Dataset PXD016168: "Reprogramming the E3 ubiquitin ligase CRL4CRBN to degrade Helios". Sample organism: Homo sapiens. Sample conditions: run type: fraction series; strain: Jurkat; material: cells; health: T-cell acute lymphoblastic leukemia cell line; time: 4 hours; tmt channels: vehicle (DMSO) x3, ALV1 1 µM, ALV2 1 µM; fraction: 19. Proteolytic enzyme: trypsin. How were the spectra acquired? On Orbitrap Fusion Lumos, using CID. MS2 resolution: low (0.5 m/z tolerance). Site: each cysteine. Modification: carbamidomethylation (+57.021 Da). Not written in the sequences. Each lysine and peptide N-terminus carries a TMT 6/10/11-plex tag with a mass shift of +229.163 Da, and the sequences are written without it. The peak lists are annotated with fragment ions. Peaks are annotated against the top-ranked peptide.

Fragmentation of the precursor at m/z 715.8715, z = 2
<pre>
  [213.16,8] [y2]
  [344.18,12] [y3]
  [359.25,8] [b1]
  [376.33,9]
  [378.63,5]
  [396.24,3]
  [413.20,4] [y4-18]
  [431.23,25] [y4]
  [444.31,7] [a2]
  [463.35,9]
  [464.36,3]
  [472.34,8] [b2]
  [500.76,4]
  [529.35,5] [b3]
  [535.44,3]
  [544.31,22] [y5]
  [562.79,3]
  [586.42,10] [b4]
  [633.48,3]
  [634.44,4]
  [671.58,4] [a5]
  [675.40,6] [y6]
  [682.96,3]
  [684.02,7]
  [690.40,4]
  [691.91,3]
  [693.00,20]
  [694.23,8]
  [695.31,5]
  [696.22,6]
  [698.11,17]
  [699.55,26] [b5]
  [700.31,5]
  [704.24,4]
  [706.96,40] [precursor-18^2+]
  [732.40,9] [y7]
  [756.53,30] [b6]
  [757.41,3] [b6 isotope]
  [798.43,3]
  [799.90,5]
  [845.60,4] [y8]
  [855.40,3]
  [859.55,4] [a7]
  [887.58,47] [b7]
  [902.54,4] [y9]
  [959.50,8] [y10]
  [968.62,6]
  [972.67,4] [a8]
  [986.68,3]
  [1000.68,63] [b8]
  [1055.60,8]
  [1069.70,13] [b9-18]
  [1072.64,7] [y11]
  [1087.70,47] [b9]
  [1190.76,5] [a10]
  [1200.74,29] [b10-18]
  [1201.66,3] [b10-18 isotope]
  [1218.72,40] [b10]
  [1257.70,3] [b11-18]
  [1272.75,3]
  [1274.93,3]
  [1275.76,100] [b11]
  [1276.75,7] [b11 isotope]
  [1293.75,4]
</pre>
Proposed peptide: ELGGLGMLSMGH
Estimated confidence: confident, 99%
Modified residues: only the fixed ones
Chemical formula: C58[13C]4H104N15[15N]O18S2
Mass error: +1.7 ppm
Matched intensity: 79%
Cleavages seen: 11 of 11
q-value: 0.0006
Protein: Pre-mRNA-processing-splicing factor 8 (PRPF8, Q6P2Q9)
Species: Homo sapiens
Precursor neutral mass: 1429.728 Da
Specificity: one end was not made by the enzyme
Residues whose order the peaks leave open: none